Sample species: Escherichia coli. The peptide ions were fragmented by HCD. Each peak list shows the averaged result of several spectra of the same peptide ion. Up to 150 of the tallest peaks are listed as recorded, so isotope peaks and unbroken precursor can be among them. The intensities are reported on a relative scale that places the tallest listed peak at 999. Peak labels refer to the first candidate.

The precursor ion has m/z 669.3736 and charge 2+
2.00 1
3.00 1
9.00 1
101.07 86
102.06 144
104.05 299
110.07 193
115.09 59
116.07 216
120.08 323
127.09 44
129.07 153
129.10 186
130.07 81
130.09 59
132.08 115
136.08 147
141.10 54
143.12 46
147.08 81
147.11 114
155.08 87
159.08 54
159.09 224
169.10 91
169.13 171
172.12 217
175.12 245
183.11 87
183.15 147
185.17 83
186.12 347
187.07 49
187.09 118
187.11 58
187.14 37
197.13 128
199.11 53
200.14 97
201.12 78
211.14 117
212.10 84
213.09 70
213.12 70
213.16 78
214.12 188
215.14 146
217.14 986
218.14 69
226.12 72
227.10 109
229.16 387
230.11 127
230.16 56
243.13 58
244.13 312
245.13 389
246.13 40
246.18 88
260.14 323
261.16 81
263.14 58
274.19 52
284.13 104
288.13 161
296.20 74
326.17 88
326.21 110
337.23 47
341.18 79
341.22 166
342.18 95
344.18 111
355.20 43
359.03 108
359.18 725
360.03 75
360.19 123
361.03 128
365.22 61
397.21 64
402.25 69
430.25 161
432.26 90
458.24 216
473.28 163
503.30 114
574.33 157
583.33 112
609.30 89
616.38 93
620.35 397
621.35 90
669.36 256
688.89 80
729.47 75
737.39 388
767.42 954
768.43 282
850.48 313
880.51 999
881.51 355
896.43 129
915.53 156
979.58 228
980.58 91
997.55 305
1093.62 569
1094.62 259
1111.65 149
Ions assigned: 175.12 y1; 274.19 y2; 402.25 y3; 473.28 y4; 620.35 y5; 767.42 y6; 880.51 y7; 979.58 y8; 1093.62 y9; 245.13 b2; 359.18 b3; 458.24 b4; 217.14 a2; 430.25 a4; 101.07 immonium Q; 104.05 immonium M; 120.08 immonium F; 218.14 a2 13C; 246.13 b2 13C; 621.35 y5 13C; 768.43 y6 13C; 881.51 y7 13C; 980.58 y8 13C; 1094.62 y9 13C
Proposed peptide: MINVLFFAQVR (high, 99%)
Mods: none; Molecular formula: C63H100N16O14S; Calculated monoisotopic mass: 1336.7326 Da; Cleavages seen: 9 of 10; Stretches of unproven order: M1-I2